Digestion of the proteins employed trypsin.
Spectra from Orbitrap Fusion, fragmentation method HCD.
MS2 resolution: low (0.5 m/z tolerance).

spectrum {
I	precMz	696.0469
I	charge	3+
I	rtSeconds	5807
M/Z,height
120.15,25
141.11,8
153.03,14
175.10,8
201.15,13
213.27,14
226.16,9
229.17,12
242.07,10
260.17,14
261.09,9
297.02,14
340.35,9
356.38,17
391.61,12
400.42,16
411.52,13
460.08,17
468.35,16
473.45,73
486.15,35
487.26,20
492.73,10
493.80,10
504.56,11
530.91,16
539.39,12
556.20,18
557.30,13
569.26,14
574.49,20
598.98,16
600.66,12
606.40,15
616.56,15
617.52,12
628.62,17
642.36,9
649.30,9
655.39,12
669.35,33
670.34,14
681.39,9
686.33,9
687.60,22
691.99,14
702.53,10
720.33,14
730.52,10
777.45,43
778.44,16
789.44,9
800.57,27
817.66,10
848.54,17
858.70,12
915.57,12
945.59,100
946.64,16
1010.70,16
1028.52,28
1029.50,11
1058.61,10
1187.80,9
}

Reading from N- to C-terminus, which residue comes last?
Residue: lysine (K).

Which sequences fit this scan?
LGGGAMLSIVELPAGAYPELK
Chance of being right: 99%

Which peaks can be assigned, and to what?
y_2 260.17
b_5 356.38
y_4-H2O 468.35
y_9++ 473.45
y_4 486.15
y_5 649.30
b_14++ 655.39
b_8-H2O 669.35
b_8-H2O iso1 670.34
b_8 687.60
y_6-H2O 702.53
y_6 720.33
y_7 777.45
y_7 iso1 778.44
b_9 or y_15++ 800.57
y_8 848.54
y_9 945.59
y_9 iso1 946.64
b_11 1028.52
b_11 iso1 1029.50
y_10 1058.61
y_11 1187.80

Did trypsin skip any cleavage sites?
No.

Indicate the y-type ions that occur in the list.
y2, y4, y5, y6, y7, y8, y9, y10 and y11.

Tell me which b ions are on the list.
b5, b8, b11 and b14.

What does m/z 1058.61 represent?
The signal at m/z 1058.61 corresponds to y_10, namely the last 10 residues (LPAGAYPELK), charge 1+.